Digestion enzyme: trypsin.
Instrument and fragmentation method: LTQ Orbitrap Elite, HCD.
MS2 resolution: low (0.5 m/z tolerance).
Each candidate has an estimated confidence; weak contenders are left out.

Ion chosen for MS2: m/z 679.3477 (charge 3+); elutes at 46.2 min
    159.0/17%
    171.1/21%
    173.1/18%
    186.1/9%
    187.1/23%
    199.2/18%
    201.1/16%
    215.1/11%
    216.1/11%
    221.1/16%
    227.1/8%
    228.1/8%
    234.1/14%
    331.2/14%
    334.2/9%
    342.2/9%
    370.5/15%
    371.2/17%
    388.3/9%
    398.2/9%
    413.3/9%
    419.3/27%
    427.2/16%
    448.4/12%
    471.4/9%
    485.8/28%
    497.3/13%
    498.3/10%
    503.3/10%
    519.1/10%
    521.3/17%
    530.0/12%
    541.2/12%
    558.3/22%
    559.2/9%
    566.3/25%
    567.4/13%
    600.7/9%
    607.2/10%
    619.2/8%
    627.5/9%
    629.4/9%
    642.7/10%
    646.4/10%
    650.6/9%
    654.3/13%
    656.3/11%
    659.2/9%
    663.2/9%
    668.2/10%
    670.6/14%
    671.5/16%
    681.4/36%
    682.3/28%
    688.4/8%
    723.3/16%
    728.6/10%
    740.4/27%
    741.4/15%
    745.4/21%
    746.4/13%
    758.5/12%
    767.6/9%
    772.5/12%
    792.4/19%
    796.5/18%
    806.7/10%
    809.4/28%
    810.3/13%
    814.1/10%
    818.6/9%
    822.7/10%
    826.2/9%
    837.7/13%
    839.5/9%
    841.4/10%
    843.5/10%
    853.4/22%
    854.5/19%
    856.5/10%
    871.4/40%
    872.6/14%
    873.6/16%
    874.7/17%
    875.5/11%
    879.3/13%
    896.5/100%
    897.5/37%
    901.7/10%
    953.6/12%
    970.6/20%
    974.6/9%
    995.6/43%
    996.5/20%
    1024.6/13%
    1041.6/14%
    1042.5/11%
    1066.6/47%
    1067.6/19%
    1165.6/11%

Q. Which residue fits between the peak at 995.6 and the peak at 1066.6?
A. Between the peaks lies a gap of 71.0, matching alanine (A), for which the residue mass is 71.0.

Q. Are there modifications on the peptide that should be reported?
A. No, none.

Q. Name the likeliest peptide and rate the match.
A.
  LSENNISLVAVSQDFGQSK, probability 0.99

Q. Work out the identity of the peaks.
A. 896.5 is y8+; 1066.6 is y10+; 995.6 is y9+; 871.4 is b8+; 897.5 is y8+ iso1; 681.4 is y6+; 809.4 is y7+; 485.8 is b9++; 419.3 is y4+; 740.4 is b7-H2O+ or y14++; 566.3 is y5+; 558.3 is b5+; 996.5 is y9+ iso1; 970.6 is b9+; 792.4 is y7-NH3+; 1067.6 is y10+ iso1; 671.5 is b6+; 201.1 is b2+; 427.2 is b4-NH3+; 872.6 is b8+ iso1; 234.1 is y2+; 1041.6 is b10+; 654.3 is b6-NH3+; 810.3 is y7+ iso1; 758.5 is b7+; 541.2 is b5-NH3+; 1042.5 is b10+ iso1; 1165.6 is y11+; 559.2 is b5+ iso1